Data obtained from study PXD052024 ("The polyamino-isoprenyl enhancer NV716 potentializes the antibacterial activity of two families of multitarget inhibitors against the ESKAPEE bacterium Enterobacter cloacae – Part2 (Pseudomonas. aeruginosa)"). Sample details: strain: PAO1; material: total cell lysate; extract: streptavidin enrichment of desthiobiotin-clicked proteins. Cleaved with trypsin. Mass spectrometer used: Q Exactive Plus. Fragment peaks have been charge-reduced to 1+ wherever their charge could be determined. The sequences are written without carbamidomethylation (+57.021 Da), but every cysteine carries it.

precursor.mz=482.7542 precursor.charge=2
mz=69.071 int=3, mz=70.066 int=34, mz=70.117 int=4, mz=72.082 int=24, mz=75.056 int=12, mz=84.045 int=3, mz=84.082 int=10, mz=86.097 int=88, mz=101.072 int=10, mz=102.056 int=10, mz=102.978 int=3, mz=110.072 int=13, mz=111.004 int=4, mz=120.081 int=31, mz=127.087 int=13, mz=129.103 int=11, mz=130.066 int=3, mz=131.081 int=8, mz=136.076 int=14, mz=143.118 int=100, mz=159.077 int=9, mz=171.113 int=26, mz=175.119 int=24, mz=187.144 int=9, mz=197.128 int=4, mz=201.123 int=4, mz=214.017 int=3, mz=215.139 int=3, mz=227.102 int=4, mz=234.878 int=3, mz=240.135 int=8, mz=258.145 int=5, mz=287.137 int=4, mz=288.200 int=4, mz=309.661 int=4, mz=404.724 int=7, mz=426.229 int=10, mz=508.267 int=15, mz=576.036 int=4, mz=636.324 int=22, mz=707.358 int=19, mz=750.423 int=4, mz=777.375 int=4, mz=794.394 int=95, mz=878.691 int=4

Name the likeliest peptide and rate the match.
  GISAQFWR (99%)

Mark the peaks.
{"imm Q-NH3": 84.045, "imm L/I": 86.097, "imm Q": 101.072, "imm F": 120.081, "internal SA-CO": 131.081, "a(2)": 143.118, "internal SA": 159.077, "b(2)": 171.113, "y(1)": 175.119, "internal IS": 201.123, "b(3)-H2O": 240.135, "b(3)": 258.145, "internal SAQ": 287.137, "y(3)": 508.267, "y(4)": 636.324, "y(5)": 707.358, "y(6)": 794.394}

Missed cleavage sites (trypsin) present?
The peptide contains none.

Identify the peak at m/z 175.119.
m/z 175.119, ion y(1), the last residue (R), charge 1+.

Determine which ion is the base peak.
The ion a(2) accounts for m/z 143.118: the first 2 residues (GI), charge 1+, minus CO.

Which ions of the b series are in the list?
b2 and b3.